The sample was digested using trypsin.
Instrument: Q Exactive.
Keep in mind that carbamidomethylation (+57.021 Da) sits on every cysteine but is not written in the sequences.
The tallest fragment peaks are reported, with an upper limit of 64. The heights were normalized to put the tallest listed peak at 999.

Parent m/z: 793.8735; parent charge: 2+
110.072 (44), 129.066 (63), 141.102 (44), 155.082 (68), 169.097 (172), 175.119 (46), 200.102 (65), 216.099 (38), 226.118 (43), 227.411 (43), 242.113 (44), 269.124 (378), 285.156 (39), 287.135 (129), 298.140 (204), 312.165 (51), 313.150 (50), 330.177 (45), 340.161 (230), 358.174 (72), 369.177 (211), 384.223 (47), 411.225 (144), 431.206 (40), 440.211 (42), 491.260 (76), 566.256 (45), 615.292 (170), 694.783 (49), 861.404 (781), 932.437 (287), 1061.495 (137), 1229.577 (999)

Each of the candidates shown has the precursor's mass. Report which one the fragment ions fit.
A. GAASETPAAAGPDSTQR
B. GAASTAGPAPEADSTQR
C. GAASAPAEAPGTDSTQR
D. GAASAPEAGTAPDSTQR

Result: C, GAASAPAEAPGTDSTQR. Matching the b and y ions to the spectrum gives 5 for A, 5 for B, 12 for C and 9 for D.

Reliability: 99%
Identified fragments:
1229.577 → y12
861.404 → y8
269.124 → b4-H2O
932.437 → y9
340.161 → b5-H2O
369.177 → int APAE
298.140 → int PAE
169.097 → int AP
615.292 → y12++
1061.495 → y10
287.135 → b4
491.260 → y4
358.174 → b5
155.082 → int PG
200.102 → b3
129.066 → b2
175.119 → y1
330.177 → a5
141.102 → int AP-CO
226.118 → int APG
431.206 → y8++